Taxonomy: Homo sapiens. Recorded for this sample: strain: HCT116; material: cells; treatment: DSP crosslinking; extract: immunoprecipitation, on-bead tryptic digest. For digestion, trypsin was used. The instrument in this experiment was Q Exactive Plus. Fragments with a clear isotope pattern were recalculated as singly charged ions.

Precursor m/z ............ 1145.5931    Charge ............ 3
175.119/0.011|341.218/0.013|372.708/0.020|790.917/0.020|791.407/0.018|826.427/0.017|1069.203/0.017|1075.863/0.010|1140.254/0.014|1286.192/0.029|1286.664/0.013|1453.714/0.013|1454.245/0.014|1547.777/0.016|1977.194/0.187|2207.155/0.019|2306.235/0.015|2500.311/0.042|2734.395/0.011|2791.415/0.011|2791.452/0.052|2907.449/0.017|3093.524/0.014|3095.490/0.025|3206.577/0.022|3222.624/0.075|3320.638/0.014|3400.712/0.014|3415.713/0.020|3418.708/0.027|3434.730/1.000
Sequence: LVQSTDGYAGHVIIETVAPNSPAAIADLQRGDR
Certainty: good
Precursor mass error: -0.4 ppm | Explained intensity: 20% | Protein: PDZ domain-containing protein 8 (PDZD8, Q8NEN9) | Organism: Homo sapiens | Residues the ladder does not order: L1-V2, S4-T5, G10-H11, I13-V17, P19-D27, L28-D32
Fragment annotation: 175.119 = y1 | 341.218 = b3 | 372.708 = y6²⁺ | 790.917 = y15²⁺ | 826.427 = y16²⁺ | 1286.192 = y25²⁺ | 1453.714 = y28²⁺ | 1547.777 = y30²⁺ | 2207.155 = y21 | 2306.235 = y22 | 2500.311 = y24 | 2734.395 = y26 | 2791.452 = y27 | 3222.624 = y31